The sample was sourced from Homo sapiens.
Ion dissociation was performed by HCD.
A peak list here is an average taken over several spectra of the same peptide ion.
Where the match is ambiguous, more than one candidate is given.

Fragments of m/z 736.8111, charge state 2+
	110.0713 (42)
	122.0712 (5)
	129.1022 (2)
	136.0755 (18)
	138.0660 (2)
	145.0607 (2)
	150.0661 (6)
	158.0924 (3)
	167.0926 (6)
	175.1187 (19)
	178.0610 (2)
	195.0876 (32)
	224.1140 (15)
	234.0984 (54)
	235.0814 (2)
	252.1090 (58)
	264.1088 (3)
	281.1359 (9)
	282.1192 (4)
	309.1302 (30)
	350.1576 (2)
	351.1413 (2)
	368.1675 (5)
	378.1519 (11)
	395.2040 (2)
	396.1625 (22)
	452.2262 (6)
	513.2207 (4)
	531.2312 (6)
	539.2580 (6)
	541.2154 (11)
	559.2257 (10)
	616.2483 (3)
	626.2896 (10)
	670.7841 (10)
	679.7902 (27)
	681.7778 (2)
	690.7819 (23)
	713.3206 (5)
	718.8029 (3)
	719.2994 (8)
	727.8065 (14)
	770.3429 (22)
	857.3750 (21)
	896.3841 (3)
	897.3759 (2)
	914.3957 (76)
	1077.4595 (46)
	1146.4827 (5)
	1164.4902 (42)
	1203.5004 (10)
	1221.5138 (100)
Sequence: GGHGSYGSGSSSGGYR (almost certain)
Mods: none | Formula: C59H85N21O24 | Calculated monoisotopic mass: 1471.6076 Da | Cleavages seen: 13 of 15 | Protein match: Keratin, type II cytoskeletal 1 (KRT1, P04264) | Position in protein: 573-588 | Species: Homo sapiens | Residues whose order the peaks leave open: G14-Y15
Matched peaks: y1 = 175.12 | y3 = 395.20 | y4 = 452.23 | y5 = 539.26 | y6 = 626.29 | y7 = 713.32 | y8 = 770.34 | y9 = 857.38 | y10 = 914.40 | y11 = 1077.46 | y12 = 1164.49 | y13 = 1221.51 | y14^2 = 679.79 | b3 = 252.11 | b4 = 309.13 | b5 = 396.16 | b6 = 559.23 | b7 = 616.25 | y1-17 = 158.09 | y10-18 = 896.38 | y10-17 = 897.38 | y12-18 = 1146.48 | y13-18 = 1203.50 | y14-18^2 = 670.78 | b3-18 = 234.10 | b5-18 = 378.15 | b6-18 = 541.22 | a3 = 224.11 | a4 = 281.14 | a5 = 368.17 | a6 = 531.23 | prec-18^2 = 727.81 | int. GS = 145.06 | int. GH-28 = 167.09 | int. GH = 195.09 | int. HGS-18 = 264.11 | int. HGS = 282.12 | immonium H = 110.07 | immonium Y = 136.08